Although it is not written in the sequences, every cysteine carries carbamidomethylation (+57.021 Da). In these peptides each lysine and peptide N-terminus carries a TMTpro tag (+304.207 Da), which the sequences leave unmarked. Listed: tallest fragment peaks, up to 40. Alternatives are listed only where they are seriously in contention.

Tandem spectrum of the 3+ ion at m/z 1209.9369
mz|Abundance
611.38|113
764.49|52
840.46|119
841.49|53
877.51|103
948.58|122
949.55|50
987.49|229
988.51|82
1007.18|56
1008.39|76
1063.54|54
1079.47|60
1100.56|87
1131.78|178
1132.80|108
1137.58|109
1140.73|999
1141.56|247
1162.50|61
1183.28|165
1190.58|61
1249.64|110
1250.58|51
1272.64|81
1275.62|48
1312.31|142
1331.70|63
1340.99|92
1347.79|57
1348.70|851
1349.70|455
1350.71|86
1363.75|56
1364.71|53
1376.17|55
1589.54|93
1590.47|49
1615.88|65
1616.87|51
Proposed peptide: MNTLLAN(deam)GEVPGLFEGDEYATLM(ox)TQCK [0.85]; alternatively other [0.15]
Modifications: deamidation on N7 and oxidation on M23 | Formula: C145[13C]14H253N33[15N]4O52S3 | Error: +2.3 ppm | Matched intensity: 76% | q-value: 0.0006 | Observed mass: 3626.789 Da | Order not shown by the fragments: M1-L4, N7-E9, P11-L13, F14-Y19, A20-T21, T24-Q25
Annotation:
1140.73,y17++
1348.70,b10+
1349.70,b10+ iso1
987.49,y5+
1131.78,y17-H2O++
1312.31,b22-H2O++
948.58,b6+
840.46,y4+
611.38,y2+
1249.64,b9+
877.51,b5+
1589.54,b26++
1340.99,y21++
1100.56,y6+
988.51,y5+ iso1
1272.64,y8+
1615.88,b13+
1007.18,y14++
1376.17,y22++
841.49,y4+ iso1
764.49,b4+
1616.87,b13+ iso1
1250.58,b9+ iso1
949.55,b6+ iso1

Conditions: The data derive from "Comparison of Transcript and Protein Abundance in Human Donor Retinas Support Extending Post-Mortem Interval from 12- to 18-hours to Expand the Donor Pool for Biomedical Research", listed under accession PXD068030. The specimen is from Homo sapiens. Conditions of this sample: material: retina (macular punch inferior to fovea); mixed in multiplex: post-mortem interval 12 h and 18 h, 7 donors; fraction: high pH fraction 27% acetonitrile. Proteolysis: trypsin. The peptide ions were fragmented by CID; the mass spectrometer was Orbitrap Eclipse. Expect fragment mass errors of up to 0.5 m/z.